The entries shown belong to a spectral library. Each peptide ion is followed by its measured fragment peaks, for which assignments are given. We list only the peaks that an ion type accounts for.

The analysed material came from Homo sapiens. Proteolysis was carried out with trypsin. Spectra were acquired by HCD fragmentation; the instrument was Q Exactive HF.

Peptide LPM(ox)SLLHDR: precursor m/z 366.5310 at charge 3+
110.072 56 H immonium
175.120 100 y(1)
183.151 24 a(2)
211.148 14 b(2)
214.110 24 y(3)^2
270.651 14 y(4)^2
290.151 25 y(2)
328.837 37 y(8)^3
370.704 15 y(6)^2
427.207 97 y(3)
445.223 17 b(4)
460.754 30 y(8)-CH4SO^2
492.756 33 y(8)^2
540.289 55 y(4)
653.370 36 y(5)
740.410 94 y(6)
823.452 48 y(7)-CH4SO
Reliability: 99%

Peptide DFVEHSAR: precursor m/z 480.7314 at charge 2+
110.072 19 H immonium
120.082 19 F immonium
158.094 22 y(1)-NH3
175.120 63 y(1)
235.109 100 a(2)
235.632 14 y(4)^2
263.104 56 b(2)
291.146 10 y(5)-H2O^2
333.191 20 y(3)
349.686 16 y(6)^2
423.220 10 y(7)^2
470.249 54 y(4)
599.293 80 y(5)
698.363 47 y(6)
Reliability: 99%

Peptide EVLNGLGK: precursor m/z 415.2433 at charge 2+
129.103 16 y(1)-H2O
130.088 7 y(1)-NH3
147.114 19 y(1)
186.125 18 y(2)-H2O
187.110 5 y(2)-NH3
201.125 100 a(2)
204.135 75 y(2)
211.110 14 b(2)-H2O
228.136 13 int. GLG
229.118 13 b(2)
285.157 36 int. LNG
317.220 13 y(3)
374.242 49 y(4)
471.258 32 y(5)-NH3
488.285 74 y(5)
495.256 7 b(5)-H2O
584.346 18 y(6)-NH3
601.371 67 y(6)
Reliability: 99%

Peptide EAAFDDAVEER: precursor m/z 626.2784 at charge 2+
120.082 84 F immonium
173.093 49 a(2)
175.120 89 y(1)
183.078 24 b(2)-H2O
201.088 44 b(2)
272.127 22 b(3)
304.164 30 y(2)
334.141 16 int. AFD
433.203 20 y(3)
603.314 40 y(5)
718.344 59 y(6)
833.369 100 y(7)
980.442 57 y(8)
1051.481 42 y(9)
Reliability: 99%